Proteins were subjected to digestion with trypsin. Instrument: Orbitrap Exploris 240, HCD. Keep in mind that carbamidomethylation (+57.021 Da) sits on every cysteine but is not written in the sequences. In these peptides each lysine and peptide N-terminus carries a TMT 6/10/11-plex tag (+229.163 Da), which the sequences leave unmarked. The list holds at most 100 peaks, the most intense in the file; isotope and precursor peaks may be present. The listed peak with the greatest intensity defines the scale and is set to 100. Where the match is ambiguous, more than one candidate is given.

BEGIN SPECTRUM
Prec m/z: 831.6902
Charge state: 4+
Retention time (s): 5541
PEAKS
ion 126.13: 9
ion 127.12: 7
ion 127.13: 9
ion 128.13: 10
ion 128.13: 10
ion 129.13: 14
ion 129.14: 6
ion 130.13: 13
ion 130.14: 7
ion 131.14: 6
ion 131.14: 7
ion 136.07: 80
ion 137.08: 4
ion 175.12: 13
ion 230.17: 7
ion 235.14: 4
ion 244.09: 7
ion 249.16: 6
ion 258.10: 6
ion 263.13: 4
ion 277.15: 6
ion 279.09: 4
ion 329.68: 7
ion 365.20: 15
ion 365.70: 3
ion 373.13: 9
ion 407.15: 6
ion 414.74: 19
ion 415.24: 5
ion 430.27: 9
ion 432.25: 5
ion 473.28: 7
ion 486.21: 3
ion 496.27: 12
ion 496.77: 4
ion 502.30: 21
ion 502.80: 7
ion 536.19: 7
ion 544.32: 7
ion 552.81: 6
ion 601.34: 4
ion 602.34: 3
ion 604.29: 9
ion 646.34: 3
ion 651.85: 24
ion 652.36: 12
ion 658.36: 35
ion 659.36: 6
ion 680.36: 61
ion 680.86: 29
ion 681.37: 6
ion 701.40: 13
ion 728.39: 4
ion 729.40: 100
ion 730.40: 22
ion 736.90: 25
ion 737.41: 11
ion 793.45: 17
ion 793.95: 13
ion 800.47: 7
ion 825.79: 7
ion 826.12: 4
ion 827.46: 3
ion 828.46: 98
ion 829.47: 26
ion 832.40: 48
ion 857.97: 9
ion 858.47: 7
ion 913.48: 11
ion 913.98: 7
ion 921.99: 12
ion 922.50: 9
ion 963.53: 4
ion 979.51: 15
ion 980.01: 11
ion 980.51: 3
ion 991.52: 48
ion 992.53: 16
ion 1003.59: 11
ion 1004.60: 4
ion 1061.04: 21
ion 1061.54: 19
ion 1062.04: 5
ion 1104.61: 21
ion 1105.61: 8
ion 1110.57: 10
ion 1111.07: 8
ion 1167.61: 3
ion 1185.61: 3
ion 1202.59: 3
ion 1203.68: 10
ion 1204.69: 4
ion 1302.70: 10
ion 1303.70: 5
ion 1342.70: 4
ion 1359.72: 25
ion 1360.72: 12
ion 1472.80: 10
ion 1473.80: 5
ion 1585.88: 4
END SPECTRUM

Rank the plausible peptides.
GSVAGGAVYLVYDQELLGPSDKSEAALR
Assignment confidence: confident, 99%

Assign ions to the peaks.
175.12 is y1; 430.27 is y4; 646.34 is y6; 1003.59 is y7; 502.30 is y7(2+); 1302.70 is y10; 651.85 is y10(2+); 1359.72 is y11; 680.36 is y11(2+); 1472.80 is y12; 736.90 is y12(2+); 1585.88 is y13; 793.45 is y13(2+); 857.97 is y14(2+); 921.99 is y15(2+); 979.51 is y16(2+); 1061.04 is y17(2+); 1110.57 is y18(2+); 473.28 is b3; 544.32 is b4; 601.34 is b5; 658.36 is b6; 729.40 is b7; 828.46 is b8; 991.52 is b9; 1104.61 is b10; 1203.68 is b11; 1342.70 is y11-17; 728.39 is y12-17(2+); 913.48 is y15-17(2+); 701.40 is a7; 800.47 is a8; 963.53 is a9; 235.14 is internal-VY-28; 244.09 is internal-DQ; 249.16 is internal-YL-28; 258.10 is internal-QE; 263.13 is internal-VY; 277.15 is internal-YL; 279.09 is internal-YD; 373.13 is internal-DQE; 407.15 is internal-YDQ; 486.21 is internal-DQEL; 536.19 is internal-YDQE; 136.07 is imm(Y); 230.17 is tag ion; 126.13 is tag reporter; 127.12 is tag reporter; 127.13 is tag reporter; 128.13 is tag reporter; 128.13 is tag reporter; 129.13 is tag reporter; 129.14 is tag reporter; 130.13 is tag reporter; 130.14 is tag reporter; 131.14 is tag reporter; 131.14 is tag reporter; 137.08 is imm(Y) isotope; 502.80 is y7(2+) isotope; 602.34 is b5 isotope; 652.36 is y10(2+) isotope; 659.36 is b6 isotope; 680.86 is y11(2+) isotope; 681.37 is y11(2+) 2nd isotope; 730.40 is b7 isotope; 737.41 is y12(2+) isotope; 793.95 is y13(2+) isotope; 829.47 is b8 isotope; 858.47 is y14(2+) isotope; 913.98 is y15-17(2+) isotope; 922.50 is y15(2+) isotope; 980.01 is y16(2+) isotope; 980.51 is y16(2+) 2nd isotope; 992.53 is b9 isotope; 1004.60 is y7 isotope; 1061.54 is y17(2+) isotope; 1062.04 is y17(2+) 2nd isotope; 1105.61 is b10 isotope; 1111.07 is y18(2+) isotope; 1204.69 is b11 isotope; 1303.70 is y10 isotope; 1360.72 is y11 isotope; 1473.80 is y12 isotope

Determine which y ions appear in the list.
y1, y4, y6, y7, y10, y11, y12, y13, y14, y15, y16, y17 and y18.

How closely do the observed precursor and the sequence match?
The mass error is -15.0 ppm, as the calculated m/z is 831.7026.

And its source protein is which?
MICOS complex subunit MIC13 (Micos13, Q8R404), residues 15 to 42.